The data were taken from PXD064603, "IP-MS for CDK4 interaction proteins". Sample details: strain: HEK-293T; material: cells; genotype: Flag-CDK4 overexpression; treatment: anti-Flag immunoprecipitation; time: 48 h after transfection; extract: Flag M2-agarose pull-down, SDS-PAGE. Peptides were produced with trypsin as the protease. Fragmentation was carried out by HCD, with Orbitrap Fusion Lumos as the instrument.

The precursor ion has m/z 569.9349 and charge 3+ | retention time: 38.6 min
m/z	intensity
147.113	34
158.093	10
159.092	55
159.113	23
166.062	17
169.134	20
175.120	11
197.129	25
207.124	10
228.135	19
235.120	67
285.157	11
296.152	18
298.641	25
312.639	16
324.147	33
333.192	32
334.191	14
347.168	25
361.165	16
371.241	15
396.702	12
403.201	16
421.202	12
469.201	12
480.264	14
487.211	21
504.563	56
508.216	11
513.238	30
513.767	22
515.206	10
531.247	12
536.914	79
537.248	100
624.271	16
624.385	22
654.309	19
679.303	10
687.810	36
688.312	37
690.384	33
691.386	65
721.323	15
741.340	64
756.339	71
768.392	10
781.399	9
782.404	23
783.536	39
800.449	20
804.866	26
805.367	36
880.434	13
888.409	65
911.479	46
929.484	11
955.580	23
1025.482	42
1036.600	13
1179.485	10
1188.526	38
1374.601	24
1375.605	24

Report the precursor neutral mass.
First m/z − 1.00728, then × 3: 1706.783 Da.

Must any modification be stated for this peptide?
Yes. To report: propionamide on C9.

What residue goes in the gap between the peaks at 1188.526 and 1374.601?
The observed gap, 186.075, agrees with the residue mass of tryptophan (W), 186.079.

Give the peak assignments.
y1 (147.113); y2 (333.192); y3 (480.264); y4 (654.309); y5 (741.340); y6 (888.409); y7 2+ (513.238); y8 (1188.526); y9 (1374.601); y9 2+ (687.810); y10 2+ (756.339); y10 3+ (504.563); y11 2+ (804.866); y11 3+ (536.914); b2 (197.129); b3 (334.191); b10 (1375.605); b10 2+ (688.312); b10-H2O 2+ (679.303); a2 (169.134); internal PHW (421.202); internal HWY (487.211); internal HWYH (624.271); internal PHWYH (721.323); immonium W (159.092); y11 3+ 13C (537.248); y11 2+ 13C (805.367)

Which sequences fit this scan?
VPHWYHFSC(+71.04)FWK - 0.90